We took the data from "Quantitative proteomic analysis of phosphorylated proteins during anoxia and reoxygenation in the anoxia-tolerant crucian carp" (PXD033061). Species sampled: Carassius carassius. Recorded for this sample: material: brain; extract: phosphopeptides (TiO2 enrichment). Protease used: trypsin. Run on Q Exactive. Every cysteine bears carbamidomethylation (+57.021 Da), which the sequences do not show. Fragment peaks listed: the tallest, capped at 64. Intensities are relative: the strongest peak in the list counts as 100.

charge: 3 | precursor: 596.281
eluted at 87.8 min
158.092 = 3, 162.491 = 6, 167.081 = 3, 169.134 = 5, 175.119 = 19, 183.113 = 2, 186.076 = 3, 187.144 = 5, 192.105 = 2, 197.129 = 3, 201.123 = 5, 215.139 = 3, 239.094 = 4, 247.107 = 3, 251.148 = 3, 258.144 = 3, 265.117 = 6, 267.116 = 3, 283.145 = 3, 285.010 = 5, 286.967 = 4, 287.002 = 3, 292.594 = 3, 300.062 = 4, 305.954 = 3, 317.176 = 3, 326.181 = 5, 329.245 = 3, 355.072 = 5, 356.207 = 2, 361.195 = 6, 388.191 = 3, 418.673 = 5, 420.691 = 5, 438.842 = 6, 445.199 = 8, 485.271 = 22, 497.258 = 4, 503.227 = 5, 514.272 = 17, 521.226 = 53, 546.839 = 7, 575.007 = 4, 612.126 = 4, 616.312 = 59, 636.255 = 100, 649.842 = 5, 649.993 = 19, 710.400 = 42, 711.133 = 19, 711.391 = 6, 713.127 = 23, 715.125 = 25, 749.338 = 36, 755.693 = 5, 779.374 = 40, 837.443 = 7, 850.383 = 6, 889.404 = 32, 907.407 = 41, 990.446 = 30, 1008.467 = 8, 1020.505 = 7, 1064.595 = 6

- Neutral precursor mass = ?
  It comes to 1785.821 Da, via (m/z − 1.00728) × 3.

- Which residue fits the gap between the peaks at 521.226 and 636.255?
  Observed 115.029, residue mass 115.027, matched to aspartate (D).

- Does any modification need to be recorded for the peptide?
  Negative.

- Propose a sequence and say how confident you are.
  KGADIMYTGTLDCWR [high, 99%]

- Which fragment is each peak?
  175.119 [y1+ +R] | 361.195 [y2+ +W] | 521.226 [y3+ +C] | 636.255 [y4+ +D] | 749.338 [y5+ +L] | 850.383 [y6+ +T] | 907.407 [y7+ +G] | 485.271 [b5+] | 616.312 [b6+ +M] | 779.374 [b7+ +Y] | 158.092 [y1-NH3+] | 889.404 [y7-H2O+] | 445.199 [y7-H2O++] | 990.446 [y8-H2O+] | 187.144 [internal-TL-CO] | 197.129 [internal-TL-H2O] | 215.139 [internal-TL] | 247.107 [internal-YT-H2O] | 265.117 [internal-YT]